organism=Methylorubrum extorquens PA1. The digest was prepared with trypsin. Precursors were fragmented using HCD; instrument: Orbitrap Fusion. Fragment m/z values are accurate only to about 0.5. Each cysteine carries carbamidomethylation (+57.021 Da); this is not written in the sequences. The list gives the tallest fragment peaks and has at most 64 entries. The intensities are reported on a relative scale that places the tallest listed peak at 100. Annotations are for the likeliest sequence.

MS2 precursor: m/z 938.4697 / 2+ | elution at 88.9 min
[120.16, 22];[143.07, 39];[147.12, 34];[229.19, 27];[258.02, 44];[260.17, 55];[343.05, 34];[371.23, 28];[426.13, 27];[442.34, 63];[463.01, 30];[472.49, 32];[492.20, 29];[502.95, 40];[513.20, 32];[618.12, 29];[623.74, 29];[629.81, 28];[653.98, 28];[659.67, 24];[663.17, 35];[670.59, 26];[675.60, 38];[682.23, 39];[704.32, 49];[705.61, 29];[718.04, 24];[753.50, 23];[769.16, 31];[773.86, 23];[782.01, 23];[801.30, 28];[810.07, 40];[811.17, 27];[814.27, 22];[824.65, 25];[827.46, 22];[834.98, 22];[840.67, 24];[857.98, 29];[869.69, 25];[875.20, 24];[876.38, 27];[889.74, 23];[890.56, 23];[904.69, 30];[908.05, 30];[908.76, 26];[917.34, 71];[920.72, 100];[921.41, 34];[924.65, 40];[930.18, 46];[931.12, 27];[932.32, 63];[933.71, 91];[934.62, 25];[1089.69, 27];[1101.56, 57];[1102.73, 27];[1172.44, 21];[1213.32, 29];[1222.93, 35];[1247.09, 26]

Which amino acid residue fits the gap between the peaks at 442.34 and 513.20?
Between the peaks lies a gap of 70.86, matching alanine (A), for which the residue mass is 71.04.

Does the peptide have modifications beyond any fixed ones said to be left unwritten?
Yes, record carbamylation on the N-terminus.

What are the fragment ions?
y(1) at 147.12; y(2) at 260.17; y(9)++ at 502.95; y(10) at 1101.56; y(12)++ at 682.23; y(13)++ at 718.04; y(14)++ at 753.50; y(15)++ at 810.07; b(1) at 143.07; b(2) at 258.02; b(3) at 371.23; b(4) at 442.34; b(5) at 513.20; a(3) at 343.05; imm. F at 120.16; y(10) isotope at 1102.73

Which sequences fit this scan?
{"(carb)-VDIAAFDPDKDGTIDLK": "90%"}

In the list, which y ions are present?
y1, y2, y9, y10, y12, y13, y14 and y15.

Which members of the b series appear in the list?
b1, b2, b3, b4 and b5.

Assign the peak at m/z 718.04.
The peak at m/z 718.04 comes from y(13)++, that is, the last 13 residues (AFDPDKDGTIDLK), charge 2+.

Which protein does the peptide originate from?
Calcium-binding protein (BK022_10105, A0A1S1P9W6), residues 29 to 45 (not unique: other genes encoding it, 1).